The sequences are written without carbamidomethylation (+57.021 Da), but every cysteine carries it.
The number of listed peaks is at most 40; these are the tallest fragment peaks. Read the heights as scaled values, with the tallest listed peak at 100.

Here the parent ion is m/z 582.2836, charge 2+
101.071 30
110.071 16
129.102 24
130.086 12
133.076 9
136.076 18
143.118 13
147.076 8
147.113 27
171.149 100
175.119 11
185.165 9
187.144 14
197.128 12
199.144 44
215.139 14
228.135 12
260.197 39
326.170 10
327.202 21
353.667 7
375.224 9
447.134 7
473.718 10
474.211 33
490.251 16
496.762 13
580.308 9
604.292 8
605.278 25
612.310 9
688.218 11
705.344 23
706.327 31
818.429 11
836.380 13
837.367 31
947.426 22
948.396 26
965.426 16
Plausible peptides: {"VVQMTN(deam)DDIK": 0.99}
Monoisotopic mass: 1162.5540 Da
Mass error: -1.2 ppm
Matched intensity: 66%
Bond coverage: 8 of 9
From protein: Ephrin type-A receptor 2 (EPHA2, P29317)
Measured neutral mass: 1162.553 Da
Order taken from the database: none
Peak assignments:
- Imm-Q, 101.071
- y1-H2O, 129.102
- y1-NH3, 130.086
- y1, 147.113
- a2, 171.149
- b2, 199.144
- internal VQ, 228.135
- y2, 260.197
- b3, 327.202
- y6^2, 353.667
- y3, 375.224
- internal TN(deam)DD, 447.134
- y8-H2O^2, 474.211
- y4, 490.251
- y5, 605.278
- y6, 706.327
- y7, 837.367
- y8-NH3, 948.396
- y8, 965.426

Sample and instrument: In terms of species, the sample is from Homo sapiens. Experimental condition: extract: multidrug inhibitor bead kinase enrichment; method: 2 m monolithic silica-C18 column, Q Exactive. The proteins underwent trypsin digestion. Method used for fragmentation: HCD.